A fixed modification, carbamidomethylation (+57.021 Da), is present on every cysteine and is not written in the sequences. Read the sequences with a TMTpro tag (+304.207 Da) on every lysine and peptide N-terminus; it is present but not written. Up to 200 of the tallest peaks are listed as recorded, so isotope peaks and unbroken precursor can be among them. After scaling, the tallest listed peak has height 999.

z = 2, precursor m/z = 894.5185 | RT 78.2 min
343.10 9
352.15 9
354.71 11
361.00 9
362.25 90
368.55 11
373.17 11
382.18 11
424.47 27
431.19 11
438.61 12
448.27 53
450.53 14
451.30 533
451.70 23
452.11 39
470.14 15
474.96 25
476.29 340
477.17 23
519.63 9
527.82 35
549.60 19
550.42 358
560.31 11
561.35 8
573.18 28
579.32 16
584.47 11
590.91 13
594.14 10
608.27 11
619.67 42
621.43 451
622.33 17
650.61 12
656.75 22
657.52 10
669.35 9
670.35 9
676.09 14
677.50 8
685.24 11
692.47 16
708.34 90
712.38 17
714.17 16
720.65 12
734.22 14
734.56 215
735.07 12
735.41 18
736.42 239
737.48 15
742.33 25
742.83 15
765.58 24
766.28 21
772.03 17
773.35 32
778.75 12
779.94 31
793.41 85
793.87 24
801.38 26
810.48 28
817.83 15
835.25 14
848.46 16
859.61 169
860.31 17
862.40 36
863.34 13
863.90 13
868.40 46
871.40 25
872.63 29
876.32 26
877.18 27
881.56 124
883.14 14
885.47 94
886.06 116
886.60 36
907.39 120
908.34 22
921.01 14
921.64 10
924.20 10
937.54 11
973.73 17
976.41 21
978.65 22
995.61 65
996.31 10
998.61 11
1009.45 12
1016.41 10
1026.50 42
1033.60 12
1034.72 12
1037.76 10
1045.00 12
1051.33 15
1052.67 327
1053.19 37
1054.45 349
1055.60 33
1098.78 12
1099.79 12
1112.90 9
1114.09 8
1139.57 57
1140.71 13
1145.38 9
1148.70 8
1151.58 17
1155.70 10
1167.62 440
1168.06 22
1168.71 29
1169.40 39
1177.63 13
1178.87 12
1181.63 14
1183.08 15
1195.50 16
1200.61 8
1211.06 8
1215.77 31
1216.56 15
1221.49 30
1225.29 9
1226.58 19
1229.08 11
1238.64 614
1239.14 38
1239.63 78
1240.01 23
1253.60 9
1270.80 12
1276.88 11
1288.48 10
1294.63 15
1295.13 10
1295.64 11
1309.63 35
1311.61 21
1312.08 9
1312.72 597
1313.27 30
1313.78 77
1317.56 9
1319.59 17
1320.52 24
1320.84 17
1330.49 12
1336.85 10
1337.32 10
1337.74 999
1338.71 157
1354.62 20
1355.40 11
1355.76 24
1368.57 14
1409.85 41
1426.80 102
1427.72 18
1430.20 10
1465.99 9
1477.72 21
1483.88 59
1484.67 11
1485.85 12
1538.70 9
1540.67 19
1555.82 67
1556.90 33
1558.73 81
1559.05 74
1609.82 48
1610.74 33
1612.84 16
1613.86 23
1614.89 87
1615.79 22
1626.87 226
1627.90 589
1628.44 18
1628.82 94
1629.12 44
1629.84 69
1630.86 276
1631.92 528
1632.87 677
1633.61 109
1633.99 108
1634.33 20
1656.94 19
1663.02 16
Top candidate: GNPYGNFLAVK
P(correct): 99%
Modified residues: only the fixed ones; Mass error: -0.1 ppm; Share of listed intensity explained: 53%; Source protein: Lipoprotein (KY5_1344c, A0A291Q426); Residues: 232-242; Taxon: Streptomyces formicae
Labelled peaks: 362.25 = b1, 448.27 = a2, 451.30 = y1, 476.29 = b2, 477.17 = b2 M+1, 550.42 = y2, 621.43 = y3, 622.33 = y3 M+1, 708.34 = a4, 734.56 = y4, 736.42 = b4, 737.48 = b4 M+1, 793.41 = b5, 881.56 = y5, 885.47 = precursor-H2O(2+), 907.39 = b6, 908.34 = b6 M+1, 978.65 = y6-NH3, 995.61 = y6, 1026.50 = a7, 1052.67 = y7, 1054.45 = b7, 1055.60 = b7 M+1, 1139.57 = a8, 1167.62 = b8, 1215.77 = y8, 1238.64 = b9, 1312.72 = y9, 1337.74 = b10, 1338.71 = b10 M+1, 1409.85 = y10-NH3, 1426.80 = y10, 1427.72 = y10 M+1

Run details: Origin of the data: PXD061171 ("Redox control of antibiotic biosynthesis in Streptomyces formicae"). The analysed material came from Streptomyces formicae. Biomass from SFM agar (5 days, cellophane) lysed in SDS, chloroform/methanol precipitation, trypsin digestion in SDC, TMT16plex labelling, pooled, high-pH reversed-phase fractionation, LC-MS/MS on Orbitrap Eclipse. Conditions of this sample: material: whole-cell biomass; medium: SFM agar; time: 5 days growth. Digestion was done with trypsin. Instrument: Orbitrap Eclipse (fragmentation by CID). Low-resolution MS/MS; allow 0.5 m/z on fragment masses.